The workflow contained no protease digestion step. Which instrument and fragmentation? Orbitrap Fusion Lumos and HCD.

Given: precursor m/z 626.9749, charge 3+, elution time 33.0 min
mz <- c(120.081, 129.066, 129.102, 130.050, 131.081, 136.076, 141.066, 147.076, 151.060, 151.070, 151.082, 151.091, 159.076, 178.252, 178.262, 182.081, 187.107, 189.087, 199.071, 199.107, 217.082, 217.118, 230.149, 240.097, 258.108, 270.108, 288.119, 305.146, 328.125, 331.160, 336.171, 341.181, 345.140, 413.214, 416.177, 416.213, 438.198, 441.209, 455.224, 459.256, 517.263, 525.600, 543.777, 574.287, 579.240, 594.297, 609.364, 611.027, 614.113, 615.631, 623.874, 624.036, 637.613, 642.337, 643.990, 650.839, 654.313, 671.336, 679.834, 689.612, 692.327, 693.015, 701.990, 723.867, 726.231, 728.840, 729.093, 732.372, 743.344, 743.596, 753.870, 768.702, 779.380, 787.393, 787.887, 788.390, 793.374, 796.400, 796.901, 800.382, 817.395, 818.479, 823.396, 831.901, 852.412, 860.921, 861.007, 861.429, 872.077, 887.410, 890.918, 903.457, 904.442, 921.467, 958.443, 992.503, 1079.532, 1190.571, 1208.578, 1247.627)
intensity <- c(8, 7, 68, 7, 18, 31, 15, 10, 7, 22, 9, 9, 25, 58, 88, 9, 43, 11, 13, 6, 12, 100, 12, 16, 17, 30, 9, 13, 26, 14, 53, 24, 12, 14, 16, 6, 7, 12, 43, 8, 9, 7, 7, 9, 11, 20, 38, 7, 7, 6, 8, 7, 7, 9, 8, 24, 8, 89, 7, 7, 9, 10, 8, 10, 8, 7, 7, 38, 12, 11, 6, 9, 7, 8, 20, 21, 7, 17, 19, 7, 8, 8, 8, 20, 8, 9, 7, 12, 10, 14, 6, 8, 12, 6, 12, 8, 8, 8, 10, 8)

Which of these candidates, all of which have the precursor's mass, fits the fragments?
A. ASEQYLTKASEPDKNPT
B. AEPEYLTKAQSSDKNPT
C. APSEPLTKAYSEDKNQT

A, that is, ASEQYLTKASEPDKNPT. Compare the matched b and y ions: 27 for A, 6 for B and 1 for C.

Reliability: 99%
Labelled peaks: a2 at 131.081; Y immonium at 136.076; b2-H2O at 141.066; b2 at 159.076; internal-SE-CO at 189.087; internal-SE-H2O at 199.071; y2-H2O at 199.107; internal-SE at 217.082; y2 at 217.118; internal-TK at 230.149; internal-EQ-H2O at 240.097; internal-EQ at 258.108; b3-H2O at 270.108; b3 at 288.119; y3 at 331.160; y6++ at 336.171; internal-PDK at 341.181; internal-SEQ at 345.140; b4 at 416.177; internal-KASE at 416.213; internal-PDKN at 455.224; y4 at 459.256; y10++ at 543.777; y5 at 574.287; b5 at 579.240; y11++ at 594.297; y12++ at 650.839; y6-NH3 at 654.313; y6 at 671.336; b6 at 692.327; y13++ at 732.372; y14-H2O++ at 787.393; y14-NH3++ at 787.887; y14-NH3++ M+1 at 788.390; b7 at 793.374; y14++ at 796.400; y14++ M+1 at 796.901; y7 at 800.382; b15-NH3++ at 823.396; b15++ at 831.901; y15-NH3++ at 852.412; y15++ at 860.921; y15++ M+1 at 861.429; y8 at 887.410; b8-H2O at 903.457; y16++ at 904.442; b8 at 921.467; y9 at 958.443; b9 at 992.503; b10 at 1079.532; b11-H2O at 1190.571; b11 at 1208.578